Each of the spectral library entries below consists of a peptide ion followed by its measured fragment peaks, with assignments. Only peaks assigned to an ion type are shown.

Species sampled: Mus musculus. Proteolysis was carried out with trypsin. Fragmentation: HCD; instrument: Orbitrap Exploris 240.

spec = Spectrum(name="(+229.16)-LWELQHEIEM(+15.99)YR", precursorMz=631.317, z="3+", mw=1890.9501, mass=[110.070, 136.074, 158.090, 159.089, 175.116, 230.166, 239.110, 243.130, 249.094, 267.105, 315.254, 321.151, 338.178, 343.249, 380.188, 421.213, 465.221, 485.210, 497.219, 501.330, 510.271, 518.784, 529.326, 550.252, 583.305, 614.254, 658.366, 663.335, 727.332, 743.451, 771.448, 792.375, 856.373, 871.510, 899.504, 929.431, 993.432, 1057.491], rel_int=[87, 11, 5, 7, 12, 23, 4, 3, 8, 7, 8, 7, 4, 21, 2, 9, 6, 3, 3, 3, 4, 4, 20, 9, 12, 2, 100, 35, 7, 7, 34, 41, 5, 6, 29, 22, 2, 5], ion=["imm. H", "imm. Y", "y1-NH3", "imm. W", "y1", "intact tag", "int. HE-CO", "int. EL", "int. HE-H2O", "int. HE", "a1", "y2-NH3", "y2", "b1", "int. HEI", "y3-CH4SO", "y7-CH4SO 2+", "y3", "y7 2+", "a2", "b6-NH3 2+", "b6 2+", "b2", "y4-CH4SO", "b7 2+", "y4", "b3", "y5-CH4SO", "y5", "a4", "b4", "y6-CH4SO", "y6", "a5", "b5", "y7-CH4SO", "y7", "y8-CH4SO"])
Probability correct: 99%

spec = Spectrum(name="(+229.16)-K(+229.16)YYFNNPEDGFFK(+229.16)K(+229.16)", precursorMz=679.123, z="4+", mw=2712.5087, mass=[120.079, 136.074, 199.104, 227.099, 230.166, 375.743, 376.270, 457.273, 514.330, 530.807, 542.841, 587.419, 587.827, 600.353, 636.336, 644.847, 655.871, 664.876, 674.865, 675.117, 704.395, 713.396, 749.379, 750.481, 770.420, 806.892, 885.547, 913.538, 1043.577, 1060.608, 1084.677, 1174.650, 1199.701, 1288.687], rel_int=[34, 14, 9, 7, 74, 26, 34, 33, 10, 19, 100, 15, 59, 50, 14, 40, 9, 20, 15, 19, 8, 29, 6, 9, 6, 7, 7, 11, 13, 10, 8, 14, 12, 12], ion=["imm. F", "imm. Y", "int. PE-CO", "int. PE", "intact tag", "b2 2+", "y1", "b3 2+", "y4 2+", "b4 2+", "y5 2+", "b1", "b5 2+", "y6 2+", "b6-NH3 2+", "b6 2+", "y7-H2O 2+", "y7 2+", "precursor-NH3 4+", "precursor-NH3 4+ isotope", "y8-H2O 2+", "y8 2+", "b8-NH3 2+", "b2", "y9 2+", "b9-NH3 2+", "a3", "b3", "b4-NH3", "b4", "y5", "b5", "y6", "b6"])
Probability correct: 99%

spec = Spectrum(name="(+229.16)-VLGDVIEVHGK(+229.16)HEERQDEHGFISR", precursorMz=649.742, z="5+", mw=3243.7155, mass=[110.070, 175.116, 230.166, 262.147, 301.238, 329.233, 358.690, 442.316, 499.337, 522.294, 579.315, 614.361, 622.801, 685.337, 685.434, 687.319, 713.427, 716.369, 731.024, 764.046, 800.760, 807.059, 807.393, 820.364, 826.509, 827.401, 844.754, 845.414, 927.561, 955.549, 960.435, 1054.617, 1070.492, 1088.494], rel_int=[29, 11, 8, 3, 3, 9, 4, 8, 5, 4, 16, 100, 5, 21, 6, 8, 54, 9, 34, 15, 4, 18, 30, 6, 15, 3, 10, 20, 2, 19, 2, 4, 2, 3], ion=["imm. H", "y1", "intact tag", "y2", "a1", "b1", "y6 2+", "b2", "b3", "y4", "y5", "b4", "y10 2+", "y15 3+", "a5", "y11 2+", "b5", "y6", "y16 3+", "y17 3+", "b17 3+", "y18 3+", "y18 3+ isotope", "y13 2+", "b6", "y7-H2O", "y19 3+", "y7", "a7", "b7", "y8", "b8", "y9-H2O", "y9"])
Probability correct: 99%

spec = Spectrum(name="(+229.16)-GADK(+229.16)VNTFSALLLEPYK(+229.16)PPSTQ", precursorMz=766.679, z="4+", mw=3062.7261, mass=[120.079, 136.074, 147.074, 199.177, 227.172, 230.166, 243.130, 248.120, 282.141, 383.186, 415.754, 432.202, 455.311, 465.289, 473.249, 511.243, 521.319, 522.308, 529.253, 563.825, 572.831, 573.809, 618.372, 637.358, 646.365, 680.873, 689.879, 716.391, 725.396, 747.409, 781.937, 838.478, 886.505, 895.020, 959.540, 1049.564, 1146.616], rel_int=[6, 3, 6, 4, 2, 33, 3, 5, 3, 3, 3, 7, 2, 6, 8, 2, 3, 12, 66, 4, 14, 6, 29, 3, 20, 27, 50, 23, 100, 6, 74, 22, 9, 2, 3, 2, 19], ion=["imm. F", "imm. Y", "y1", "int. LL-CO", "int. LL", "intact tag", "int. LE", "y2", "int. PPS", "int. PPST", "b4 2+", "y4", "int. K(+229.16)P", "b5 2+", "b3", "y5-H2O", "int. YK(+229.16)", "b6 2+", "y5", "b7-H2O 2+", "b7 2+", "y8 2+", "int. PYK(+229.16)", "b8-H2O 2+", "b8 2+", "b9-H2O 2+", "b9 2+", "b10-H2O 2+", "b10 2+", "int. EPYK(+229.16)", "b11 2+", "b12 2+", "y6", "b13 2+", "b14 2+", "y7", "y8"])
Probability correct: 99%